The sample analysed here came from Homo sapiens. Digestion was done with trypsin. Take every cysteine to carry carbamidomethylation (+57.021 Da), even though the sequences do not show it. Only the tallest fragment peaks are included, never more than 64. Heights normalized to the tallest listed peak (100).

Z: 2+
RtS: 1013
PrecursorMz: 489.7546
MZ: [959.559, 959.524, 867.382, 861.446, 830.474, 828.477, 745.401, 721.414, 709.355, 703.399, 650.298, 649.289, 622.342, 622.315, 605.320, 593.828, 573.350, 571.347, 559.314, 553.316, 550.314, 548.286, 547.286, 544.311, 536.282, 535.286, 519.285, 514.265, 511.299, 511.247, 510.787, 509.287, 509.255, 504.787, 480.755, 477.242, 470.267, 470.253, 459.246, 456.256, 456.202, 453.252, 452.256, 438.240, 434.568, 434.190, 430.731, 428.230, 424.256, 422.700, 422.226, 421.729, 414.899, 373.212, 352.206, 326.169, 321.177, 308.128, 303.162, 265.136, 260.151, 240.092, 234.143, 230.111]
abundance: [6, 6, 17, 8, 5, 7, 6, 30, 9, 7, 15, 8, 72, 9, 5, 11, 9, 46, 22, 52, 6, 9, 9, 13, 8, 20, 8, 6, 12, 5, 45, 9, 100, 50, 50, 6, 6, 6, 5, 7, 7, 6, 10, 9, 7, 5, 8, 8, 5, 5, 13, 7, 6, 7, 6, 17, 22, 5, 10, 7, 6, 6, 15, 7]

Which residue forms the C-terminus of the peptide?
K (lysine).

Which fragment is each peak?
234.143,y2 +SK
321.177,y3 +S
422.226,y4 +T
509.255,y5 +S
622.342,y6 +I
721.414,y7 +V
470.267,b4
303.162,y3-H2O
605.320,y6-NH3
703.399,y7-H2O
352.206,y7-H2O²⁺
452.256,b4-H2O
230.111,a2
480.755,p-H2O²⁺

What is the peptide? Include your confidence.
QEVISTSSK
Estimated probability: 99%